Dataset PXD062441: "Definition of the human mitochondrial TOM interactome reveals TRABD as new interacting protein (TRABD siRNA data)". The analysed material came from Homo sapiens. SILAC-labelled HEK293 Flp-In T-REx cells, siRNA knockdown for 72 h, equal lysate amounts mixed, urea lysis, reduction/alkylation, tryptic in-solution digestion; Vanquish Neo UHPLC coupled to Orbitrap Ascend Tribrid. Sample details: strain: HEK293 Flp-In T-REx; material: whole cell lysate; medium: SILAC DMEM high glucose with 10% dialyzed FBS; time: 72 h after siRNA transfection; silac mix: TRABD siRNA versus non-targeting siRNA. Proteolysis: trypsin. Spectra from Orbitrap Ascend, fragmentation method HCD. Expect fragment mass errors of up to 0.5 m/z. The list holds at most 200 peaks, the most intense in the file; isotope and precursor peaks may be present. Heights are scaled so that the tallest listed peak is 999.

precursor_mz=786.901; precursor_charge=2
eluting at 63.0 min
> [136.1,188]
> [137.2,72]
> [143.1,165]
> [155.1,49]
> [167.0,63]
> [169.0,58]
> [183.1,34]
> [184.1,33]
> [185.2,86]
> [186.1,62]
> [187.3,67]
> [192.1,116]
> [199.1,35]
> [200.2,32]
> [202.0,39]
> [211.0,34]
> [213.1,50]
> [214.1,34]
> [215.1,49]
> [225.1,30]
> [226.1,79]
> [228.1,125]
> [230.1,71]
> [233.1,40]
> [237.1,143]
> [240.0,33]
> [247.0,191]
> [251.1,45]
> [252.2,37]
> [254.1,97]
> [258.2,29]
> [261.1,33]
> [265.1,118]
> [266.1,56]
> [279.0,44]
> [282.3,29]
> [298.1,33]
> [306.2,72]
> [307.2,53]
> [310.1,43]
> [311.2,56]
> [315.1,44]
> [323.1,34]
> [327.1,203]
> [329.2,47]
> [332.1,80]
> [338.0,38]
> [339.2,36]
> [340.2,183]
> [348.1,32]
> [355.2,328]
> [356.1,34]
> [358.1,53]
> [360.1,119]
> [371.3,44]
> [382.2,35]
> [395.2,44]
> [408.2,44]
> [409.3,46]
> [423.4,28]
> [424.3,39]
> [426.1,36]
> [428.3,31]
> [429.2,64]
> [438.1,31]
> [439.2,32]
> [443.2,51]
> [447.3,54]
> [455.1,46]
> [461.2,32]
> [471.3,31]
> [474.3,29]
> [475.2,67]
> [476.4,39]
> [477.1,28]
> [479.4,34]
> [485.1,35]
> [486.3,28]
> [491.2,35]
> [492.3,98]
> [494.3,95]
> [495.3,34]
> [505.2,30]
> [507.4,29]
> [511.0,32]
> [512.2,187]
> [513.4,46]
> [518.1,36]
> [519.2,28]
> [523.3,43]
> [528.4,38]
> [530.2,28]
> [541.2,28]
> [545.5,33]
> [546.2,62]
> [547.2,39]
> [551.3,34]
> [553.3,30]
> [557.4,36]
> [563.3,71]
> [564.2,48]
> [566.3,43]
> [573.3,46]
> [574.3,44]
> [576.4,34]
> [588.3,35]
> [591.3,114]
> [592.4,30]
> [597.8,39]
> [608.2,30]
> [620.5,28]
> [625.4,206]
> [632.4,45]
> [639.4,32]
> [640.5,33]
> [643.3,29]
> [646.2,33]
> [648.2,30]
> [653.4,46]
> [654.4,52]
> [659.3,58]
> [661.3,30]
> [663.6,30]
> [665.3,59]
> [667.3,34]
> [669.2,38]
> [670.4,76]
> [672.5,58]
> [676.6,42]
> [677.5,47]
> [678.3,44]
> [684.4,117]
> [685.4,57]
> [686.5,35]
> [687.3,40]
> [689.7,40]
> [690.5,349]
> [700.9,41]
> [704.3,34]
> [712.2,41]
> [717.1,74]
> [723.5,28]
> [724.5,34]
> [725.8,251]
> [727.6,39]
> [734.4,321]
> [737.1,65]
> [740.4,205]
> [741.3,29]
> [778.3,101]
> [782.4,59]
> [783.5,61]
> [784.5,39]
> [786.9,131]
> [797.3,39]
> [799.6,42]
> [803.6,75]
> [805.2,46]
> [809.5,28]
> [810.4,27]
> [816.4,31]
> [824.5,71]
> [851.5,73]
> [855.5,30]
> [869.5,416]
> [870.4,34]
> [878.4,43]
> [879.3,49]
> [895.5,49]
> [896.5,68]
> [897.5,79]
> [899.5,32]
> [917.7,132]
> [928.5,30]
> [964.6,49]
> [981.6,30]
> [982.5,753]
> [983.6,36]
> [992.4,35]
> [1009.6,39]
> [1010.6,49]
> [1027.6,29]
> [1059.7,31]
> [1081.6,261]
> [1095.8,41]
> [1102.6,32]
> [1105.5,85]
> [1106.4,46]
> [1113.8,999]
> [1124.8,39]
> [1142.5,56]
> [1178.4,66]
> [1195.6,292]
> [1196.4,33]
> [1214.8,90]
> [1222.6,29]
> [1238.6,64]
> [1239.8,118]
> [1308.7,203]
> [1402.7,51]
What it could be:
1. YTLNVLEDLGDGQK[Label:13C(6)15N(2)] [0.99]
Chemical formula: C62[13C]6H109N15[15N]2O25; Explained intensity: 28%; Cleavages seen: 10 of 13; Protein: Plastin-3 (PLS3, P13797); Location: 505-518; Observed mass: 1571.787 Da; Residues the ladder does not order: Y1-T2, G10-D11, G12-Q13
Assigned peaks: y1 at 155.1; a2 at 237.1; b2-H2O at 247.0; b2 at 265.1; y3 at 340.2; b3-H2O at 360.1; b4-H2O at 474.3; b4-NH3 at 475.2; b4 at 492.3; y5-H2O at 494.3; y5 at 512.2; y5 M+1 at 513.4; a5 at 563.3; b5-H2O at 573.3; b5 at 591.3; b5 M+1 at 592.4; y6 at 625.4; b6-NH3 at 687.3; y7 at 740.4; y7 M+1 at 741.3; b7-NH3 at 816.4; y8 at 869.5; y8 M+1 at 870.4; y9 at 982.5; y9 M+1 at 983.6; y10 at 1081.6; y11 at 1195.6; y12 at 1308.7